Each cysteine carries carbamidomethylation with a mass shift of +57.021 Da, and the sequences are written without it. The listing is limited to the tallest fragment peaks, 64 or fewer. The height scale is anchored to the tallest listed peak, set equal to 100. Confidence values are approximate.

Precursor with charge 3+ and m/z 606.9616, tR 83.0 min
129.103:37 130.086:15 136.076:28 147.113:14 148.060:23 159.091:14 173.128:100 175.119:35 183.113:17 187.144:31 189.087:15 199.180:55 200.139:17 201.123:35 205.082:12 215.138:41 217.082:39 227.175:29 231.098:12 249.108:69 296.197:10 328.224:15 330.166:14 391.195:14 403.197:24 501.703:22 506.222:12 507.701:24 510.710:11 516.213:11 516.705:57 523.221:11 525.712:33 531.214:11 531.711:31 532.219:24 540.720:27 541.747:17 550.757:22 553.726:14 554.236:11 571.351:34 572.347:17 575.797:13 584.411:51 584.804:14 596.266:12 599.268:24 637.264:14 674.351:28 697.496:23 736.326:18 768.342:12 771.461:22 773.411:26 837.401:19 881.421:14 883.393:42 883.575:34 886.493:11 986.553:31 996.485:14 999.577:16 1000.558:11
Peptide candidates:
1) QVLESEHIFVMDESR, probability 90%
PTMs: none; Calculated mass: 1817.8618 Da; Error: +0.6 ppm; Intensity explained: 14%; Bond coverage: 7 of 14; Protein match: Homoserine O-acetyltransferase (metAA, A0ABM5LY34); Residues: 13-27; Precursor neutral mass: 1817.863 Da
Fragment matches: 175.119 y1, 200.139 a2, 391.195 y3, 403.197 b7-H2O++, 506.222 y4, 637.264 y5, 736.326 y6, 837.401 y14-NH3++, 883.393 y7, 996.485 y8

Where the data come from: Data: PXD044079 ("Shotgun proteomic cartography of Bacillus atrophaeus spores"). The sample under study is from Bacillus atrophaeus ATCC 9372. The proteins had been digested by trypsin. Note that the instrument was Q Exactive HF.